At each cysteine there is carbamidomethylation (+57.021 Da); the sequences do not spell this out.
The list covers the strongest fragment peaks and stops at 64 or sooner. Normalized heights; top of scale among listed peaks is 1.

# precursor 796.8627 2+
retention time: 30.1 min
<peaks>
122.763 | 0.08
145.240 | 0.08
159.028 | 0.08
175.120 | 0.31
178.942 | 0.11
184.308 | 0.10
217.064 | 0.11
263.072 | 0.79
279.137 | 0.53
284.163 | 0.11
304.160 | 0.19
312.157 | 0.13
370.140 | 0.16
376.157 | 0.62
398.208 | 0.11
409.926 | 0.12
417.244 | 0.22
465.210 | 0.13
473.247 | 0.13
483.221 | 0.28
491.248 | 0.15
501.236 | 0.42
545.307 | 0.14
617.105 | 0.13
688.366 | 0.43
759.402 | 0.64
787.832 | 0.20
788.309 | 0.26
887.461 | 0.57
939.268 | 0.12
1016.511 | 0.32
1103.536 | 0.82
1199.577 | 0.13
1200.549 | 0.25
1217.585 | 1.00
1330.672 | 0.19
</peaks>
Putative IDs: {"M(ox)DLNSEQAE(me)QLER": "fairly high, 90%"}
Monoisotopic mass: 1591.7148 Da
Mass error: -2.5 ppm
Bond coverage: 11 of 12
Protein's organism: Homo sapiens
Peak assignments: 1217.59 y10 | 1103.54 y9 | 263.07 b2 | 759.40 y6 | 376.16 b3 | 887.46 y7 | 688.37 y5 | 1016.51 y8 | 175.12 y1 | 1200.55 y10-NH3 | 417.24 y3 | 1330.67 y11 | 304.16 y2 | 545.31 y4 | 312.16 b3-CH4SO | 1199.58 y10-H2O

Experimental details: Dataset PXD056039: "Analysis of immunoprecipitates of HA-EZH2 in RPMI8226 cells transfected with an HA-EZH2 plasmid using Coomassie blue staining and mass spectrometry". The sample material stems from Homo sapiens. Sample details: strain: RPMI8226; material: myeloma cell line immunoprecipitate; genotype: transfected with HA-EZH2 plasmid; treatment: anti-HA immunoprecipitation (bait HA-EZH2); extract: anti-HA immunoprecipitate, SDS-PAGE gel band, trypsin digest. enzyme=trypsin. How were the spectra acquired? On LTQ Orbitrap, using HCD.